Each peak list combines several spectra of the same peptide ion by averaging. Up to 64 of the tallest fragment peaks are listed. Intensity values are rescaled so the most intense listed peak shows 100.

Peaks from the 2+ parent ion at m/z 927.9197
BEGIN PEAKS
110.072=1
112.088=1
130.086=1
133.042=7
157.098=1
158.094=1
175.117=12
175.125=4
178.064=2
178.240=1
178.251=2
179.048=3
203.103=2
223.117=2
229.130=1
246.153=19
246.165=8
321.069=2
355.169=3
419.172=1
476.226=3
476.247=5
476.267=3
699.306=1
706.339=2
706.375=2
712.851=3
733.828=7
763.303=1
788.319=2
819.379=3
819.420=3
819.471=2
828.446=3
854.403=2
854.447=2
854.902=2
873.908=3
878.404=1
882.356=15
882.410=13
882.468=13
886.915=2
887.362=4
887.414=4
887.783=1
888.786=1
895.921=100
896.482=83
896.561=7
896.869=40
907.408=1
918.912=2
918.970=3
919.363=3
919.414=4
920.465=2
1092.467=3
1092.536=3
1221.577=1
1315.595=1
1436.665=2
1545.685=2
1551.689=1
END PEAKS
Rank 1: M[Oxidation]RDSQEC[Carbamidomethyl]ILTETEAR [high, 90%]
Theoretical neutral mass: 1853.8248 Da
Intensity explained: 40%
Bond coverage: 10 of 14
Protein match: Keratin, type I cytoskeletal 39 (KRT39, Q6A163)
Residues: 332-346
Stretches of unproven order: S4-Q5, C7-I8, T10-E11, T12-E13
Identified fragments: imm(R-NH3) = 112.09, imm(C(cam)) = 133.04, y1-NH3 = 158.09, y1 = 175.12, y2-NH3 = 229.13, y2 = 246.15, b3-CH4SO = 355.17, b3 = 419.17, y4 = 476.25, b6-CH4SO = 699.31, y6 = 706.34, b6 = 763.30, y7 = 819.42, y14++ = 854.40, y14++ isotope = 854.90, parent-CH4SO++ = 895.92, parent-H2O++ = 918.91, parent-NH3++ = 919.41, y9 = 1092.54, y10 = 1221.58, b11-CH4SO = 1315.60, y12 = 1436.67, b13-CH4SO = 1545.69, y13 = 1551.69

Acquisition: Origin (species): Homo sapiens. Frag. method: HCD.